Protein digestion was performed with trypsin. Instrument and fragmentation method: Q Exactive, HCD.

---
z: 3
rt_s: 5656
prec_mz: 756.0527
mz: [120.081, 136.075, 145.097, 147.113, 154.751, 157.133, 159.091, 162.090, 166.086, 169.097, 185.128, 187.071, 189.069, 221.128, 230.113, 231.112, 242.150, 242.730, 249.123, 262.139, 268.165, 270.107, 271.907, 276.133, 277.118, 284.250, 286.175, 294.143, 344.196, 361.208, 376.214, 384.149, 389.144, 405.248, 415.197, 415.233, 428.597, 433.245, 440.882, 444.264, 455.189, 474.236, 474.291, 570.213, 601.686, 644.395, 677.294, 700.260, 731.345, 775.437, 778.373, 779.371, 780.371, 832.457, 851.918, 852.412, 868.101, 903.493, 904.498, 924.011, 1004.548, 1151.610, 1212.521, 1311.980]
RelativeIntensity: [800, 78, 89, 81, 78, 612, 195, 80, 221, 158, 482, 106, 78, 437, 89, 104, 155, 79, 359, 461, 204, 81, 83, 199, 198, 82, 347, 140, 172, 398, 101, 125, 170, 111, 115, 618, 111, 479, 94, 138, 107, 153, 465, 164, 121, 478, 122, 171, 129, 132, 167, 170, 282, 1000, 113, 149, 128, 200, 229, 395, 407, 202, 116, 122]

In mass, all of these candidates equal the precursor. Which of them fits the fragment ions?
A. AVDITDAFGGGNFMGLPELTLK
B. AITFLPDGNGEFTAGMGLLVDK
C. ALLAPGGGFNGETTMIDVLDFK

Answer: B (AITFLPDGNGEFTAGMGLLVDK).

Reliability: 0.99
Matched peaks:
120.081 → imm(F)
147.113 → y1
157.133 → a2
185.128 → b2
187.071 → int. GE
189.069 → int. GM
221.128 → int. TF-CO
230.113 → int. TAG
231.112 → int. TF-H2O
249.123 → int. TF
262.139 → y2
268.165 → b3-H2O
270.107 → int. PDG
277.118 → int. EF
286.175 → b3
361.208 → y3
384.149 → int. PDGN
405.248 → a4
415.233 → b4-H2O
433.245 → b4
474.291 → y4
570.213 → int. PDGNGE
644.395 → y6
775.437 → y7
832.457 → y8
903.493 → y9
904.498 → y9 iso1
1004.548 → y10
1151.610 → y11